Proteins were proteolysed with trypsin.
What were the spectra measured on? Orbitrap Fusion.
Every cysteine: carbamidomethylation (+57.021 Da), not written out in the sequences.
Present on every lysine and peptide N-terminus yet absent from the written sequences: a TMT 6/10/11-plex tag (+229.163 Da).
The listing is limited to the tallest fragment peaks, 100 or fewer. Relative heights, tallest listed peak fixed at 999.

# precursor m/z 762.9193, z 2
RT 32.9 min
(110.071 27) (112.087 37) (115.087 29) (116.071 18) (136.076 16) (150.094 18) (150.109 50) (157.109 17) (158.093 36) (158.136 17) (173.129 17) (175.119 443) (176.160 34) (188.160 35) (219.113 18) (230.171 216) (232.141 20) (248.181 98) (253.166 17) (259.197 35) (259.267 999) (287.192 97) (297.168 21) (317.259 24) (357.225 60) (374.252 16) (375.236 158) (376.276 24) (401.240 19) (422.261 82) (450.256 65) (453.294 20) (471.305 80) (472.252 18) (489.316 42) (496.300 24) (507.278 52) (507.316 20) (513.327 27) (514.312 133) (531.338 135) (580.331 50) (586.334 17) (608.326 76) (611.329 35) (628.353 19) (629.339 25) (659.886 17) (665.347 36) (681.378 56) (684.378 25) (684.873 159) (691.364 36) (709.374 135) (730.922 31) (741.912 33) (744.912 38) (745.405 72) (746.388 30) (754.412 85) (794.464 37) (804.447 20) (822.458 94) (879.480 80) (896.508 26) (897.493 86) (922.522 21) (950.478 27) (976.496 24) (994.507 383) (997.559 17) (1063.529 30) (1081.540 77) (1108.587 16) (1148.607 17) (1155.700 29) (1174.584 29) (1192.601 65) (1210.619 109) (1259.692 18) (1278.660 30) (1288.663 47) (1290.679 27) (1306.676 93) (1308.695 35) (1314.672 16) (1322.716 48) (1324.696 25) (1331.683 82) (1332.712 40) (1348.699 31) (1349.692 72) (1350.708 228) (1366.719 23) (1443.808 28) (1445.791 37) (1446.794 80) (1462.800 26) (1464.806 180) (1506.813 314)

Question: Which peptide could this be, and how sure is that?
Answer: GYGTTLGN(deam)SLRR
Est. probability: 99%

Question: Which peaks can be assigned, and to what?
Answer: {"y1+": 175.119, "y4+": 531.338, "b1+": 287.192, "b2+": 450.256, "b3+": 507.278, "b4+": 608.326, "b5+": 709.374, "b6+": 822.458, "b7+": 879.480, "b8+": 994.507, "b9+": 1081.540, "y1-H2O+": 157.109, "y1-NH3+": 158.093, "y4-H2O+": 513.327, "y4-NH3+": 514.312, "y5-H2O+": 628.353, "y5-NH3+": 629.339, "b5-H2O+": 691.364, "b6-H2O+": 804.447, "b8-H2O+": 976.496, "b9-H2O+": 1063.529, "b11-H2O+": 1332.712, "a1+": 259.197, "a2+": 422.261, "a4+": 580.331, "a5+": 681.378, "a6+": 794.464, "precursor-NH3++": 754.412, "int(SLR)": 357.225, "int(N(deam)SLR)": 472.252, "Imm-R-NH3": 112.087, "Imm-Y": 136.076, "intact tag": 230.171}

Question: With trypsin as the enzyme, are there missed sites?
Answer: The missed-cleavage count is 1, with no cut after R11.